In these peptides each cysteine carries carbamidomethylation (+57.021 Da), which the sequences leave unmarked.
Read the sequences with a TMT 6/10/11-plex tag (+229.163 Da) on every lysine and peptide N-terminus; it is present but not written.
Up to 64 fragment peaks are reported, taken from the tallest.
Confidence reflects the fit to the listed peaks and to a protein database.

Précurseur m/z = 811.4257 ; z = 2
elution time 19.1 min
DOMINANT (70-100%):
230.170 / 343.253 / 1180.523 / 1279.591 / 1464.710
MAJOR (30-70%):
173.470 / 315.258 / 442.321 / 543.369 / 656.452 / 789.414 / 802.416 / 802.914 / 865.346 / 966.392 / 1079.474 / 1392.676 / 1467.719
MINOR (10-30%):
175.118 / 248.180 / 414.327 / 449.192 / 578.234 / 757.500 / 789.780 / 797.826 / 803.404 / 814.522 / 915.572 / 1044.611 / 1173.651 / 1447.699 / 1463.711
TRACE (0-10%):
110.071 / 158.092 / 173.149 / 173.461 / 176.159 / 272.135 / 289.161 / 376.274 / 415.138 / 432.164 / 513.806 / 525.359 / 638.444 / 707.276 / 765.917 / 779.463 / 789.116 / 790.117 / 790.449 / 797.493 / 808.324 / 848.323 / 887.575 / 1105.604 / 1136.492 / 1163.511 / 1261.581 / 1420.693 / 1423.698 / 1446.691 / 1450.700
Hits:
1. LVTITGTEECNR, 99%
Modified residues: only the fixed ones; Chemical formula: C64[13C]4H117N18[15N]O24S; Calculated mass: 1620.8344 Da; Precursor mass error: +1.5 ppm; Cleavages seen: 11 of 11; Taxon: Chaetomium thermophilum; Precursor neutral mass: 1620.837 Da
Peak identities:
y1-NH3: 158.092
y1: 175.118
whole tag: 230.170
y2-NH3: 272.135
y2: 289.161
a1: 315.258
b1: 343.253
a2: 414.327
y3-NH3: 432.164
b2: 442.321
y3: 449.192
b3-H2O: 525.359
b3: 543.369
y4: 578.234
b4-H2O: 638.444
b4: 656.452
y5: 707.276
b5: 757.500
prec-H2O 2+: 802.416
prec-NH3 2+: 802.914
y6: 808.324
b6: 814.522
y7-NH3: 848.323
y7: 865.346
a7: 887.575
b7: 915.572
y8: 966.392
b8: 1044.611
y9: 1079.474
b9: 1173.651
y10: 1180.523
y11-H2O: 1261.581
y11: 1279.591

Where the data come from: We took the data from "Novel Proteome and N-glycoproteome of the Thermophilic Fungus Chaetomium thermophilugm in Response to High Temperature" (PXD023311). Taxonomy: Thermochaetoides thermophila. Experimental condition: strain: CGMCC 3.17990; material: mycelium; medium: CCM medium; time: 3 days growth; temperature: 30, 50 and 55 °C mixed in one TMT set; fraction: 17. Protein digestion was performed with trypsin. Fragment spectra were generated by HCD and measured on Q Exactive Plus.